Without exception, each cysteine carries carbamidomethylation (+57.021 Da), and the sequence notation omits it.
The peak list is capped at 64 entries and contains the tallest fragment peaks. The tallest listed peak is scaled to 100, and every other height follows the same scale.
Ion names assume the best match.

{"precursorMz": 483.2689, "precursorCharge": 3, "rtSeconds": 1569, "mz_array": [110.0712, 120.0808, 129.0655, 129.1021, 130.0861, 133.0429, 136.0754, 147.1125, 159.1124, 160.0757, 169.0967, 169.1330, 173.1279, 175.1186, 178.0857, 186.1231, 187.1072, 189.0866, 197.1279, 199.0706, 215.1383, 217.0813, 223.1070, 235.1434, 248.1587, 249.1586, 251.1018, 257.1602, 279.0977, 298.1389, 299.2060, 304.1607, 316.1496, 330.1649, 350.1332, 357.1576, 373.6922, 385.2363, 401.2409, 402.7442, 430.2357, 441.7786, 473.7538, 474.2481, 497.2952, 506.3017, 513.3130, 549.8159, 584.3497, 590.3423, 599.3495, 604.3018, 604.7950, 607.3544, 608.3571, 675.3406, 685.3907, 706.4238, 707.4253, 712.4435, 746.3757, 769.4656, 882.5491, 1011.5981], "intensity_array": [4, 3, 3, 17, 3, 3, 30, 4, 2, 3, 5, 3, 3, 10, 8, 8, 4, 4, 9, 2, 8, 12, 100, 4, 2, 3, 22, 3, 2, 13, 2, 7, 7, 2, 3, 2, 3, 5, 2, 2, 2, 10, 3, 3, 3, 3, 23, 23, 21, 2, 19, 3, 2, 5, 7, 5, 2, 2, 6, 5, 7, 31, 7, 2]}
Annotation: 175.1186 y1 +R; 513.3130 y4 +PLQ; 257.1602 y4++; 584.3497 y5 +A; 712.4435 y6 +K; 769.4656 y7 +G; 385.2363 y7++; 882.5491 y8 +I; 441.7786 y8++; 1011.5981 y9 +E; 506.3017 y9++; 549.8159 y10++ +S; 599.3495 y11++ +V; 251.1018 b2 +SY; 497.2952 y9-H2O++; 590.3423 y11-H2O++; 223.1070 a2; 159.1124 internal VS-CO; 169.0967 internal AP; 186.1231 internal GK; 187.1072 internal VS; 189.0866 internal SE-CO; 199.0706 internal SE-H2O; 217.0813 internal SE; 298.1389 internal VSE-H2O; 299.2060 internal IGK; 316.1496 internal VSE; 330.1649 internal SEI; 136.0754 imm. Y
Interpretation: SYVSEIGKAPLQR, 0.99
Modified residues: none
Mass error: +1.2 ppm
Explained intensity: 72%
Protein match: BPI fold-containing family B member 2 (BPIFB2, Q8N4F0)
Position in protein: 35-47
Organism: Homo sapiens
Residues the ladder does not order: S1-Y2, P10-Q12

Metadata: The material is from Homo sapiens. Experimental condition: material: urine; clinical group: healthy; extract: protein fraction (ultrafiltration retentate, digested); fraction: fraction 6; method: LC-MS/MS, Q Exactive. Dissociation method: HCD.